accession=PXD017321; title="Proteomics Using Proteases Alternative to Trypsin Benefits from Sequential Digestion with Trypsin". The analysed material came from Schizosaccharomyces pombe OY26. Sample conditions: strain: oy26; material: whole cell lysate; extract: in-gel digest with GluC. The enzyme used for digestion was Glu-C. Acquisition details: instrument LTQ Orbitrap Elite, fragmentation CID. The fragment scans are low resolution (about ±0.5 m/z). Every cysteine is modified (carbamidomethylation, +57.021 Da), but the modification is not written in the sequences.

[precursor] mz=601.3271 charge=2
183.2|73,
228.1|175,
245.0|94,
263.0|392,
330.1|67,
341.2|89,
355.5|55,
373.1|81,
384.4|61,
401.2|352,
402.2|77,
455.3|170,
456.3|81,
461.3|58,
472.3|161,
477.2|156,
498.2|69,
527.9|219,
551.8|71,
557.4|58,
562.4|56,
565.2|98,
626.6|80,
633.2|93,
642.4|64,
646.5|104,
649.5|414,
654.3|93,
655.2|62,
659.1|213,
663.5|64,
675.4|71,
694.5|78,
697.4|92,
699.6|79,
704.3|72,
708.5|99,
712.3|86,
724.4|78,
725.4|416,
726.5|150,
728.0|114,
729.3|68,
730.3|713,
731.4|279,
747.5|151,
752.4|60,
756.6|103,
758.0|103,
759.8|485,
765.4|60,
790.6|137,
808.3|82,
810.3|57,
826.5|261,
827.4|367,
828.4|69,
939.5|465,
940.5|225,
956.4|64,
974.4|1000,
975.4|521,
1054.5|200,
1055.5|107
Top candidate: VKPFPGVTIDE
P(correct): 99%
Molecular formula: C56H88N12O17
Calculated mass: 1200.6390 Da
Precursor error: +0.5 ppm
Matched intensity: 57%
Cleavages seen: 8 of 10
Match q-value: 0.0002
Source protein: Dihydrolipoyl dehydrogenase, mitochondrial (dld1, O00087)
Protein positions: 191-201
Protein's organism: Schizosaccharomyces pombe
Measured neutral mass: 1200.640 Da
Ions assigned:
- y2, 263.0
- y4, 477.2
- y6, 633.2
- y7, 730.3
- y9, 974.4
- y10 2+, 551.8
- b2, 228.1
- b4, 472.3
- b7, 725.4
- b8, 826.5
- b9, 939.5
- b10, 1054.5
- b10 2+, 527.9
- y2-H2O, 245.0
- y7-H2O, 712.3
- y9-H2O, 956.4
- b4-NH3, 455.3
- b8-H2O, 808.3
- a7, 697.4
- b7 isotope, 726.5
- y7 isotope, 731.4
- b9 isotope, 940.5
- y9 isotope, 975.4
- b10 isotope, 1055.5